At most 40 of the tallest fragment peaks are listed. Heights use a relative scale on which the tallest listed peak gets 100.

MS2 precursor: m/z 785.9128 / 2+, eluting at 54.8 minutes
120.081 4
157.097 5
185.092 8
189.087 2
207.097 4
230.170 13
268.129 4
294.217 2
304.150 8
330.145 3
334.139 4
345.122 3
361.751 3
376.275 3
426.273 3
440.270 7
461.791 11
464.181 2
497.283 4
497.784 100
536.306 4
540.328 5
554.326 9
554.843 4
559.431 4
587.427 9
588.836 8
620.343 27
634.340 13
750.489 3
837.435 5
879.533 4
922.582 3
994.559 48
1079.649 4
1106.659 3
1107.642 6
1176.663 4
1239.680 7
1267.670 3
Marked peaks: 207.097 y2 | 304.150 y3 | 464.181 y4 | 587.427 b1 | 750.489 b2 | 879.533 b3 | 994.559 b4 | 497.784 b4 2+ | 1107.642 b5 | 554.326 b5 2+ | 1267.670 b6 | 634.340 b6 2+ | 189.087 y2-H2O | 559.431 a1 | 1079.649 a5 | 1239.680 a6 | 157.097 int(PS-CO) | 185.092 int(PS) | 345.122 int(C[+57.0215]PS) | 230.170 intact tag
Ranking:
#1 [+229.1629]-K[+229.1629]YEDIC[+57.0215]PST (prob. 0.99)
Mods: a TMT 6/10/11-plex tag on the N-terminus, a TMT 6/10/11-plex tag on K1 and carbamidomethylation on C6
Calculated monoisotopic mass: 1569.8114 Da
Precursor mass error: -0.2 ppm
Observed mass: 1569.811 Da
Peptide ends: one end was not made by the enzyme
Order not shown by the fragments: S8-T9

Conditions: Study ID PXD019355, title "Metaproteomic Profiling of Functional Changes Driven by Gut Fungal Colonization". organism=Mus musculus. Recorded for this sample: material: jejunal tissue. Proteins were cut into peptides with trypsin. Setup: Orbitrap Fusion Lumos, HCD.